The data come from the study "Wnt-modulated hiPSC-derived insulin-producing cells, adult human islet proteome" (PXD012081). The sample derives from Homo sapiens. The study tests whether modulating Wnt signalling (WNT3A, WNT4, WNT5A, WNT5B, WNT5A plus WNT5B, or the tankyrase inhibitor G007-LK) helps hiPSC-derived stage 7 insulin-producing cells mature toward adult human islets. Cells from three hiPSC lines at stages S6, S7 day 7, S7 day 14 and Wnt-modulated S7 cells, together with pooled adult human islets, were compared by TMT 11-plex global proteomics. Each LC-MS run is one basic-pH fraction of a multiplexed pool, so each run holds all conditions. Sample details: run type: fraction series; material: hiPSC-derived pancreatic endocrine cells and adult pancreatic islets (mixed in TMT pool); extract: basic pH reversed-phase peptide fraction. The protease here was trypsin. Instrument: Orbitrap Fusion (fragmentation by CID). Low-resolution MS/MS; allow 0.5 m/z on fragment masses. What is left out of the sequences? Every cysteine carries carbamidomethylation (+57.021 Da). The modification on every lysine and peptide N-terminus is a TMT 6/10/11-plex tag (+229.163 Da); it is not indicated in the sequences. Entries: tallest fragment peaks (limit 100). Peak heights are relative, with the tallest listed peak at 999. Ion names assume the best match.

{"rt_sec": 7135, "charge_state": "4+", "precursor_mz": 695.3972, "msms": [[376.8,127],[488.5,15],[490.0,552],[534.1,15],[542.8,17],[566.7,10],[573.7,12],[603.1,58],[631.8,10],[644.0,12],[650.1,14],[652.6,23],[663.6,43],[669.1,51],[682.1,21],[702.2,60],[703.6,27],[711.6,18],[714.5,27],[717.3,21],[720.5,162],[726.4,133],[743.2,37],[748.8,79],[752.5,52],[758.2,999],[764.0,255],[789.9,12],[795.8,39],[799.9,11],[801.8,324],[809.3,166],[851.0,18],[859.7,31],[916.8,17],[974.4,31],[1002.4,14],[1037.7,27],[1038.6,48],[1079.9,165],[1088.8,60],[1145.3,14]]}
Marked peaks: y4 at 703.6; y13^2+ at 795.8; y17^3+ at 726.4; b4 at 717.3; b8^2+ at 652.6; b10^2+ at 752.5; b11^2+ at 809.3; b12^2+ at 859.7; b14^2+ at 974.4; b17-18^2+ or y17-18^2+ at 1079.9
Best candidate: MIQDGKGDVTITNDGATILK as its M+1 isotope (fair, 75%); MIQDGKGDVTITN[Deamidated]DGATILK (speculative, 10%)
Protein: T-complex protein 1 subunit delta (CCT4, P50991) | Residues: 60-79